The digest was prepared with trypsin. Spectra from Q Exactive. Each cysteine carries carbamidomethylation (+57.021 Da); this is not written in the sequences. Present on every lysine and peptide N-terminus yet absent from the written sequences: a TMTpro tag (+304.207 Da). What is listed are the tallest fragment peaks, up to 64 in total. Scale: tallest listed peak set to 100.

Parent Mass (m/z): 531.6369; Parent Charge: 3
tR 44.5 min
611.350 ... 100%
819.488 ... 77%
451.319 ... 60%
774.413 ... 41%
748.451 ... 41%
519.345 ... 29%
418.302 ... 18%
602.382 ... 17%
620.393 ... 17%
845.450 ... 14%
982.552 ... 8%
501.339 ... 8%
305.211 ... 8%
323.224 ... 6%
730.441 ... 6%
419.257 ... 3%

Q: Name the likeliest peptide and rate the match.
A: LTTQAYCK (99%)

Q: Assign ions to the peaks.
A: 305.211: intact tag; 418.302: b(1); 451.319: y(1); 501.339: b(2)-H2O; 519.345: b(2); 602.382: b(3)-H2O; 611.350: y(2); 620.393: b(3); 730.441: b(4)-H2O; 748.451: b(4); 774.413: y(3); 819.488: b(5); 845.450: y(4); 982.552: b(6)

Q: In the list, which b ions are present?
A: b1, b2, b3, b4, b5 and b6.

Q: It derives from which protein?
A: ER membrane protein complex subunit 8 (EMC8, O43402), residues 6 to 13.